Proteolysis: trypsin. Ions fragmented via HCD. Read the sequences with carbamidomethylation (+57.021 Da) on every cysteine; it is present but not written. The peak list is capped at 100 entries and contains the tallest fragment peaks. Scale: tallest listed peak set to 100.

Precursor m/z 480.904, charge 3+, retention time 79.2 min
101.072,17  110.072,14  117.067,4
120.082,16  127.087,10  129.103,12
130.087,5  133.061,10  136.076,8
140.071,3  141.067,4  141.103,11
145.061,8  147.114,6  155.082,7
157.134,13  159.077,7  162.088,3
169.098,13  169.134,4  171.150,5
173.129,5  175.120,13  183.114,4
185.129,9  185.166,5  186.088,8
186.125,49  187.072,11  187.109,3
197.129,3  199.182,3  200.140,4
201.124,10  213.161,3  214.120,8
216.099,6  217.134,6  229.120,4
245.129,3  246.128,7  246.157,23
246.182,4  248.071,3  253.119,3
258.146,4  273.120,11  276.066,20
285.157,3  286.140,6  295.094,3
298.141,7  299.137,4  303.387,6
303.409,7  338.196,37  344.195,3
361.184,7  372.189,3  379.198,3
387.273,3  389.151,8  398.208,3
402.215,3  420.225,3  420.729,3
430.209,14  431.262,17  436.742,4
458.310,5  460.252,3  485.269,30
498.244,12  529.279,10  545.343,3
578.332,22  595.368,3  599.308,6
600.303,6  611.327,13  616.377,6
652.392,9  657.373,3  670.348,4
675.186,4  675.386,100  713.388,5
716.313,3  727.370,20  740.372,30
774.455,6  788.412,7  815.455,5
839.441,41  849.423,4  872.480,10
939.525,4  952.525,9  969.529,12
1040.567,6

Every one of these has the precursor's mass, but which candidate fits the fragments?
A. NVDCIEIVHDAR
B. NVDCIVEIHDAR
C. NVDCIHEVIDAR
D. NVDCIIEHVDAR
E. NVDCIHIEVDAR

B, namely NVDCIVEIHDAR.

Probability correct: 99%
Peak assignments: 175.120 (y1), 246.157 (y2), 361.184 (y3), 498.244 (y4), 611.327 (y5), 740.372 (y6), 839.441 (y7), 420.225 (y7++), 952.525 (y8), 214.120 (b2), 186.125 (a2), 389.151 (int(DCI)), 110.072 (imm H), 420.729 (y7++ iso1)
Looks chimeric with: LASQTVLGAGHMVR (3+), giving 185.129 (b2), 599.308 (y5), 670.348 (y6), 727.370 (y7), 939.525 (y9), 1040.567 (y10)